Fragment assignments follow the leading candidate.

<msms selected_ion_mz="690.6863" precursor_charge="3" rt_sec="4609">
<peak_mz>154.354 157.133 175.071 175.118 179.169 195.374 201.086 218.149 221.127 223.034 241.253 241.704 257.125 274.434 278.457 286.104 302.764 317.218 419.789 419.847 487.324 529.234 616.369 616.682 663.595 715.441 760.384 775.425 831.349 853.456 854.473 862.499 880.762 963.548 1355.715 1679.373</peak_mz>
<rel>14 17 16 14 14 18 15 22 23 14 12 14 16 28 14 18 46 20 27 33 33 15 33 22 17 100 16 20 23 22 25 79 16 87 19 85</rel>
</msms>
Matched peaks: {"218.149": "y2 +AK", "317.218": "y3 +V", "487.324": "y5 +GL", "616.369": "y6 +E", "715.441": "y7 +V", "862.499": "y8 +F", "963.548": "y9 +T", "175.071": "b2 +SS", "831.349": "b8", "286.104": "b3-H2O", "201.086": "internal EA", "257.125": "internal QQ"}
Leading candidate: SSEAAQQEYITFVEGLVAK
P(correct): 99%
Mods: none; Precursor error: +2.6 ppm; Residues whose order the peaks leave open: E3-E8, Y9-I10, G15-L16, A18-K19

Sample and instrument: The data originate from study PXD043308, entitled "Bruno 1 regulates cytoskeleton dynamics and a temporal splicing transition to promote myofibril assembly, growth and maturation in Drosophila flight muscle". The sample analysed here came from Drosophila melanogaster. The sample: material: flight muscle. Cleavage enzyme: trypsin. Note that the data were acquired on Q Exactive HF with HCD fragmentation.